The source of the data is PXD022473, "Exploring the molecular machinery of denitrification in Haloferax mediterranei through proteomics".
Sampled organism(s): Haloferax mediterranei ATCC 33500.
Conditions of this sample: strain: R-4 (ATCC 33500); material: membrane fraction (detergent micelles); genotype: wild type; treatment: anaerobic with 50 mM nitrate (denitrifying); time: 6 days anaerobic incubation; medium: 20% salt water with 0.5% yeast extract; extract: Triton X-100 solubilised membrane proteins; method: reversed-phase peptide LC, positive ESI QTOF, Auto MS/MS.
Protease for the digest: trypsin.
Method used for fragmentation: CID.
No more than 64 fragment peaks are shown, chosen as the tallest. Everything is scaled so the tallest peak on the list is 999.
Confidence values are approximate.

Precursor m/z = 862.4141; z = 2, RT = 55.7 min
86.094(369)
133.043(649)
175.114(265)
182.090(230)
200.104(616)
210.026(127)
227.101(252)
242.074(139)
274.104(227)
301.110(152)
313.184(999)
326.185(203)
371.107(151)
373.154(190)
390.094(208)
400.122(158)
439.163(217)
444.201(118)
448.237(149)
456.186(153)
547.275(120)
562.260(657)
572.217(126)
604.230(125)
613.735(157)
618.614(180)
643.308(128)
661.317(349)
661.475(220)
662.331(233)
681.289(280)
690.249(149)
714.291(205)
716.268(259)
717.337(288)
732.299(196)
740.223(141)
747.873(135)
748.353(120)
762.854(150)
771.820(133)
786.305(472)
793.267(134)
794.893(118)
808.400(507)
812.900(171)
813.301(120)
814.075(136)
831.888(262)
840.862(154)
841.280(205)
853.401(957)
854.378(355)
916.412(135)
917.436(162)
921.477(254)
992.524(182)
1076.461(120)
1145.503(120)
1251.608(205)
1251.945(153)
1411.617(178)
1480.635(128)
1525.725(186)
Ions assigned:
562.26,y5
661.32,y6 +V
808.40,y7 +F
921.48,y8 +L
992.52,y9 +A
1251.61,y12 +GSD
1411.62,y13 +C(+57.02)
762.85,y14++ +I
200.10,b2 +QA
313.18,b3 +I
732.30,b7
916.41,b9 +AL
643.31,y6-H2O
182.09,b2-H2O
456.19,b4-NH3
714.29,b7-H2O
786.31,b8-NH3
853.40,precursor-H2O++
274.10,internal SDA
86.09,imm L/I
133.04,imm C(cam)
Interpretation: QAIC(+57.02)GSDALFVN(+0.98)GSQR 70%; alternatively QAIC(+57.02)GSDALFVNGSQ(+0.98)R 20%
The doubt is over which residue is modified.
From protein: Succinate dehydrogenase (sdhB, I3R8D6); Position in protein: 110-125; Protein's organism: Haloferax mediterranei; Precursor neutral mass: 1722.814 Da